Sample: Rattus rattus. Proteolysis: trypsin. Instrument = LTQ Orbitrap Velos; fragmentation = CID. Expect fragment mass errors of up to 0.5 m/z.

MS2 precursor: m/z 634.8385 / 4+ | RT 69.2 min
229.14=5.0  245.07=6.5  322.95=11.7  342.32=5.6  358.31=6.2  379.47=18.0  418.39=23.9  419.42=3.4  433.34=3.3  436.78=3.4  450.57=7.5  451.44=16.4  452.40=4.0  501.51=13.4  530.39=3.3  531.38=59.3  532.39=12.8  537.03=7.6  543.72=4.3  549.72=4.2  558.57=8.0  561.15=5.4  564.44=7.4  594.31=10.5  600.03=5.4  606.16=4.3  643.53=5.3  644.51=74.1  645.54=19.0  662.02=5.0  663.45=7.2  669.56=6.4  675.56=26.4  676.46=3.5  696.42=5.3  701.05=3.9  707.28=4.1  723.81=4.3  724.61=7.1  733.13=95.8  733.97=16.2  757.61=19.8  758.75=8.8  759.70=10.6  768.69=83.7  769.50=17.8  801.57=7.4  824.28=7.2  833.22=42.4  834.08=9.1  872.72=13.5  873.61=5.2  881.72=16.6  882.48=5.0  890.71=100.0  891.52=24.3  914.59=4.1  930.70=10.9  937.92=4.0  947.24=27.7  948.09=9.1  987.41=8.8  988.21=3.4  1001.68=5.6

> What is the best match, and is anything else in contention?
[iTRAQ8plex]-IIILDEADSM[Oxidation]TDGAQQALRR
Certainty: 0.99

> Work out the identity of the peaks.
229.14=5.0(?)  245.07=6.5(?)  322.95=11.7(?)  342.32=5.6(?)  358.31=6.2(?)  379.47=18.0(b4++)  418.39=23.9(b1)  419.42=3.4(b1 isotope)  433.34=3.3(?)  436.78=3.4(?)  450.57=7.5(?)  451.44=16.4(?)  452.40=4.0(?)  501.51=13.4(b6++)  530.39=3.3(?)  531.38=59.3(b2)  532.39=12.8(b2 isotope)  537.03=7.6(?)  543.72=4.3(?)  549.72=4.2(?)  558.57=8.0(y10++)  561.15=5.4(?)  564.44=7.4(?)  594.31=10.5(y16+++ or b8++)  600.03=5.4(?)  606.16=4.3(?)  643.53=5.3(y5)  644.51=74.1(b3)  645.54=19.0(b3 isotope)  662.02=5.0(?)  663.45=7.2(?)  669.56=6.4(?)  675.56=26.4(y12++)  676.46=3.5(?)  696.42=5.3(?)  701.05=3.9(?)  707.28=4.1(?)  723.81=4.3(?)  724.61=7.1(?)  733.13=95.8(y13++)  733.97=16.2(?)  757.61=19.8(b4)  758.75=8.8(b4 isotope)  759.70=10.6(?)  768.69=83.7(y14++)  769.50=17.8(?)  801.57=7.4(?)  824.28=7.2(?)  833.22=42.4(y15++)  834.08=9.1(?)  872.72=13.5(b5)  873.61=5.2(b5 isotope)  881.72=16.6(?)  882.48=5.0(?)  890.71=100.0(y16++)  891.52=24.3(?)  914.59=4.1(?)  930.70=10.9(?)  937.92=4.0(?)  947.24=27.7(y17++)  948.09=9.1(?)  987.41=8.8(?)  988.21=3.4(?)  1001.68=5.6(b6)

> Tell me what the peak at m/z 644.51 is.
mz=644.51; ion=b3; description=the first 3 residues (III), charge 1+

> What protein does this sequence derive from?
Replication factor C subunit 2 (Rfc2, Q641W4, Rattus norvegicus), residues 132 to 151.

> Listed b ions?
b1, b2, b3, b4, b5 and b6.